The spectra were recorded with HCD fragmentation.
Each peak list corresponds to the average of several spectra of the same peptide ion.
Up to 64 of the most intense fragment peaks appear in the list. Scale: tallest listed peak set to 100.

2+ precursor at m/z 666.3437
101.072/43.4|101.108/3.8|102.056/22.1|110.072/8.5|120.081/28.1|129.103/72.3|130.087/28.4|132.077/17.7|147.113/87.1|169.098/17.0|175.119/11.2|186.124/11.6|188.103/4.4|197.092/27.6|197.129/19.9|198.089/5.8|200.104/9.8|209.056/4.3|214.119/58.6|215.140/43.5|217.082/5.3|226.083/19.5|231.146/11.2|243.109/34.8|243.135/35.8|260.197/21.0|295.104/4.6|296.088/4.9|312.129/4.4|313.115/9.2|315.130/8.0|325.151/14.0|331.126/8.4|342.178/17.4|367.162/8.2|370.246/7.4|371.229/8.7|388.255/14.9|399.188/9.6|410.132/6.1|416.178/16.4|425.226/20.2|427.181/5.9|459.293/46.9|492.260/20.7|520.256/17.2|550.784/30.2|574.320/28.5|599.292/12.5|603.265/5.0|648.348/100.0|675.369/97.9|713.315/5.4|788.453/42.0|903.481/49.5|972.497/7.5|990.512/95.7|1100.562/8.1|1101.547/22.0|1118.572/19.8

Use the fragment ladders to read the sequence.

The precursor, m/z 666.3437 with charge state 2+, has neutral mass 1330.673 Da.

y ladder from the C-terminus, baseline water + proton = 19.018:
y1 147.113: +128.095 = K
y2 260.197: +113.084 = L/I
y3 388.255: +128.058 = Q
y4 459.293: +71.038 = A
y5 574.320: +115.027 = possibly D
y6 675.369: +101.049 = T
y7 788.453: +113.084 = L/I
y8 903.481: +115.028 = D
y9 990.512: +87.031 = S
y10 1118.572: +128.060 = Q
Gap between the last y ion and the whole peptide (MH+): 213.11 = a gap that may be G + R, or N + V (this step gives no order)

b ladder as read from the N-terminus, with a proton (1.007) as the base:
b2 214.119: +213.112 = a gap that may be G + R, or N + V (this step gives no order)
b3 342.178: +128.059 = Q

Sequence with mass gaps: [gap 213.112]QSDLT[gap 115.027]AQLK. L stands for leucine or isoleucine, which have the same mass.

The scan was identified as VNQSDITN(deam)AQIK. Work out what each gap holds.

Gap 213.112 -> VN (213.111)
Gap 115.027 -> N(deam) (115.027)
Whole peptide: calculated 1330.673 Da, measured 1330.673.

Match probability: 0.98
Fragment assignments: [(147.113, "y1 +K"), (260.197, "y2 +I"), (388.255, "y3 +Q"), (459.293, "y4 +A"), (574.320, "y5 +N(deam)"), (675.369, "y6 +T"), (788.453, "y7 +I"), (903.481, "y8 +D"), (990.512, "y9 +S"), (1118.572, "y10 +Q"), (214.119, "b2 +VN"), (342.178, "b3 +Q"), (129.103, "y1-H2O"), (130.087, "y1-NH3"), (370.246, "y3-H2O"), (371.229, "y3-NH3"), (972.497, "y9-H2O"), (1100.562, "y10-H2O"), (1101.547, "y10-NH3"), (550.784, "y10-H2O²⁺"), (197.092, "b2-NH3"), (325.151, "b3-NH3"), (186.124, "a2"), (197.129, "internal IT-H2O"), (200.104, "internal AQ"), (215.140, "internal IT"), (217.082, "internal TN(deam)"), (243.109, "internal NQ"), (313.115, "internal QSD-H2O"), (315.130, "internal N(deam)AQ"), (331.126, "internal QSD"), (416.178, "internal TN(deam)AQ"), (101.072, "Q immonium"), (101.108, "K immonium")]